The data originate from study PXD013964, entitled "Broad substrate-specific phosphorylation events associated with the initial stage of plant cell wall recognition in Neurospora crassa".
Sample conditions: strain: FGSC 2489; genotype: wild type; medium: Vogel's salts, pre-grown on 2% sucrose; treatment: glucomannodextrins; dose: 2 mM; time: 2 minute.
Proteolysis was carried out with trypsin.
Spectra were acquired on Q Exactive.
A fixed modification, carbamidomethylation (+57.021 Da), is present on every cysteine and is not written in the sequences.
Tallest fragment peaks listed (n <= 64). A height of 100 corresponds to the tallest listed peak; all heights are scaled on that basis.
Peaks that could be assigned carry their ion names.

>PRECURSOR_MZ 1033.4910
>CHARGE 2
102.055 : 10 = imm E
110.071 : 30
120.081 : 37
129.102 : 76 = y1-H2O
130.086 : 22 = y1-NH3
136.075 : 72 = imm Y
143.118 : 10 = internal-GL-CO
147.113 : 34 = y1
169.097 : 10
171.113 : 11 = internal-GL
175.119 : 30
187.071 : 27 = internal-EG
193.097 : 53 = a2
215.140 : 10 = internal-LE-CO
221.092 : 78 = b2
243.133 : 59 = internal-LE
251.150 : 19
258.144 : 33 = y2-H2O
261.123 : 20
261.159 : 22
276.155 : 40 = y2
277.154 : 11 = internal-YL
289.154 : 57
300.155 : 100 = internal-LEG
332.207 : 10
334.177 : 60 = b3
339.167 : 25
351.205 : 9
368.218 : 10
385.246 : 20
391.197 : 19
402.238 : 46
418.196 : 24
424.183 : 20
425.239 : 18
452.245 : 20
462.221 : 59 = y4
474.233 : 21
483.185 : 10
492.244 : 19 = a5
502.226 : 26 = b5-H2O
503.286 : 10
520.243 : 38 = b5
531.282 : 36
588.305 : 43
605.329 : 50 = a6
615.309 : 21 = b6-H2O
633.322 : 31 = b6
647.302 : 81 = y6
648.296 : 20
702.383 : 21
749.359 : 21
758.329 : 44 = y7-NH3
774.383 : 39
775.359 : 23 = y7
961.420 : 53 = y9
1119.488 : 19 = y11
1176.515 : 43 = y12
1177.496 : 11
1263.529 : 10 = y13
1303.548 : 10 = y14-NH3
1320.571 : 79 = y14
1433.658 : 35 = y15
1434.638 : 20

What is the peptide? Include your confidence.
GYLEGLLGSGSAGEQGQGEEK (prob. 99%)

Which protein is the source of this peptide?
Riboflavin synthase (rib-5, Q7SD50), residues 215 to 235.